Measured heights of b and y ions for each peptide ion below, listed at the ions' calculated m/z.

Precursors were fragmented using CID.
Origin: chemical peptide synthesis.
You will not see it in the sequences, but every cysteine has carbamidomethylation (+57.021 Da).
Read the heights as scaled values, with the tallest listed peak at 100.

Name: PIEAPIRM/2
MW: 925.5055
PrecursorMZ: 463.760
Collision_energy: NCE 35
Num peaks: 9
211.144 24 b(2)
306.159 1 y(2)
340.187 14 b(3)
389.235 5 b(7)(2+)
411.224 17 b(4)
516.296 34 y(4)
587.333 28 y(5)
716.376 100 y(6)
829.460 7 y(7)

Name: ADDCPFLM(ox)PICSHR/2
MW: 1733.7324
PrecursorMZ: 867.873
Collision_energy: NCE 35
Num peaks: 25
302.098 1 b(3)
312.178 3 y(2)
399.210 5 y(3)
458.710 2 y(7)(2+)
462.129 3 b(4)
515.252 2 y(8)(2+)
559.241 15 y(4)
637.313 35 y(10)(2+)
672.325 2 y(5)
706.250 7 b(6)
717.328 53 y(11)(2+)
769.377 100 y(6)
774.841 32 y(12)(2+)
780.818 3 b(13)(2+)
819.334 12 b(7)
832.355 7 y(13)(2+)
916.413 36 y(7)
966.370 18 b(8)
1029.497 14 y(8)
1063.422 2 b(9)
1176.565 10 y(9)
1273.618 19 y(10)
1336.537 3 b(11)
1560.628 6 b(13)
1663.703 14 y(13)

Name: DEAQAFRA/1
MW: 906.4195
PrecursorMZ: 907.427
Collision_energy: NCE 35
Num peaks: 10
316.114 2 b(3)
393.224 1 y(3)
444.173 2 b(4)
464.262 2 y(4)
515.210 5 b(5)
592.320 6 y(5)
662.278 3 b(6)
663.357 62 y(6)
792.400 100 y(7)
818.379 13 b(7)

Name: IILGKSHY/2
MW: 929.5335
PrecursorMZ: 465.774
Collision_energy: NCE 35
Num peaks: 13
182.081 2 y(1)
227.175 29 b(2)
340.259 3 b(3)
352.690 100 y(6)(2+)
375.237 7 b(7)(2+)
397.281 1 b(4)
406.172 3 y(3)
409.232 15 y(7)(2+)
534.267 2 y(4)
591.289 22 y(5)
704.373 82 y(6)
749.467 5 b(7)
817.457 2 y(7)